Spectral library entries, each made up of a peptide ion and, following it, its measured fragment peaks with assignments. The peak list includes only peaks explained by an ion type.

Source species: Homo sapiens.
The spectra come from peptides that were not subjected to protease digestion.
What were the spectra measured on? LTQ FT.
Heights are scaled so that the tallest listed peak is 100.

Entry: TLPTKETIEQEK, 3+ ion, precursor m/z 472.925
129.102, 5 "y1-H2O" | 147.112, 1 "y1" | 171.112, 2 "internal PT-CO" | 187.144, 43 "a2" | 199.107, 2 "internal PT" | 215.139, 5 "b2"
230.149, 1 "internal TK" | 327.203, 2 "internal PTK" | 404.213, 1 "y3" | 456.242, 2 "internal PTKE" | 515.244, 1 "y4-H2O" | 533.256, 4 "y4"
646.340, 2 "y5" | 670.375, 1 "b6" | 747.387, 6 "y6" | 858.419, 2 "y7-H2O" | 876.430, 11 "y7" | 1004.524, 16 "y8"
1105.571, 14 "y9" | 1184.611, 7 "y10-H2O" | 1202.624, 100 "y10"
Probability: 99%

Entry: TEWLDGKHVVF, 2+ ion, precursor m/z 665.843
120.080, 21 "immonium F" | 159.091, 25 "immonium W" | 166.086, 6 "y1" | 203.102, 30 "a2" | 231.097, 26 "b2" | 265.155, 24 "y2"
417.176, 17 "b3" | 484.235, 18 "b8^2+" | 501.282, 7 "y4" | 686.399, 9 "y6" | 801.424, 35 "y7" | 949.455, 16 "b8-H2O"
1038.533, 24 "a9" | 1066.532, 60 "b9" | 1100.589, 77 "y9" | 1165.596, 41 "b10" | 1330.677, 100 "parent"
Probability: 99%